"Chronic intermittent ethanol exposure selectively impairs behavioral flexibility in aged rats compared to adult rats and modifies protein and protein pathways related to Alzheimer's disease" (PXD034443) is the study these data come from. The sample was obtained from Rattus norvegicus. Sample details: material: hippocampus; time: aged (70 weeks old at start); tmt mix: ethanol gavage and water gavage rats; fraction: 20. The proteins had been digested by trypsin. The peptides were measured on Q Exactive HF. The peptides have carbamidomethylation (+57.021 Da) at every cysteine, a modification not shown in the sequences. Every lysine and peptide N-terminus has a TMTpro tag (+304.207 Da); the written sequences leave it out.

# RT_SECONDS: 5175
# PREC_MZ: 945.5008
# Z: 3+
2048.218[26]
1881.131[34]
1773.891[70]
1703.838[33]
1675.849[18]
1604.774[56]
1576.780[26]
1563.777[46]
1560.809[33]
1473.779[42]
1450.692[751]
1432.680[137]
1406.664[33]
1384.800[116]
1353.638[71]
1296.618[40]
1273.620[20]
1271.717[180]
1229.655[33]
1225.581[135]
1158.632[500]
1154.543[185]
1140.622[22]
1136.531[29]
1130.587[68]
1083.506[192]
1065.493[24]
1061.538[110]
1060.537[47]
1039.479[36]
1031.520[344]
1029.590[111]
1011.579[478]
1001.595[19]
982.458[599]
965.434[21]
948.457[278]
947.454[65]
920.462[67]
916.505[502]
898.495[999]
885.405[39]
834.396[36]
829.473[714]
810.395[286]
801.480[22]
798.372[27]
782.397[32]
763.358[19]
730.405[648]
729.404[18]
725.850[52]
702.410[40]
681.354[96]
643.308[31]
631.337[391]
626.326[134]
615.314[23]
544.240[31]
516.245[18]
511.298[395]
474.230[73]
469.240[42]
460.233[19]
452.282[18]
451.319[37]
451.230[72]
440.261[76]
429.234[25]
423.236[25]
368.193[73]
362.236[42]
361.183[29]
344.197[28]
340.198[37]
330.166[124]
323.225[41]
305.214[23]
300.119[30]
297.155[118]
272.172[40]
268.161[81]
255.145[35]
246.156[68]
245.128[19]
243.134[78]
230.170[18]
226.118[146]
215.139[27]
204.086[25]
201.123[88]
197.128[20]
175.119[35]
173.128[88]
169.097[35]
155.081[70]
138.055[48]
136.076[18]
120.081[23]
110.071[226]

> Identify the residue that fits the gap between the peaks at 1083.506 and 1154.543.
Here the gap is 71.037, a match for alanine (A) with its residue mass of 71.037.

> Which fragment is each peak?
175.12 → y1
272.17 → y2
440.26 → y4
511.30 → y5
626.33 → y6
798.37 → y8
885.41 → y9
982.46 → y10
1083.51 → y11
1154.54 → y12
1225.58 → y13
1296.62 → y14
1353.64 → y15
1450.69 → y16
725.85 → y16^2
1563.78 → y17
782.40 → y17^2
362.24 → b1
631.34 → b4
730.41 → b5
829.47 → b6
916.51 → b7
1029.59 → b8
1158.63 → b9
1271.72 → b10
1384.80 → b11
255.15 → y2-NH3
423.24 → y4-NH3
965.43 → y10-NH3
1065.49 → y11-H2O
1136.53 → y12-H2O
1432.68 → y16-H2O
898.50 → b7-H2O
1011.58 → b8-H2O
1140.62 → b9-H2O
702.41 → a5
801.48 → a6
1001.60 → a8
155.08 → internal PG
169.10 → internal AP
173.13 → internal SI-CO
201.12 → internal SI
215.14 → internal IE-CO
226.12 → internal PGA
243.13 → internal IE
297.16 → internal PGAA
330.17 → internal SIE
368.19 → internal PGAAA
429.23 → internal VSIE
469.24 → internal PGAAAT
305.21 → tag ion

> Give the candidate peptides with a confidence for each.
GPGDVVSIEILPGAAATPSGDDAPAPR 99%
Likely also present: FNDEHIPDSPFVVPVASLSDDAR (3+, m/z 944.48): y2 246.16, y3 361.18, b3 681.35, y7 763.36, b4 810.40, y8 834.40, b5 947.45, b6 1060.54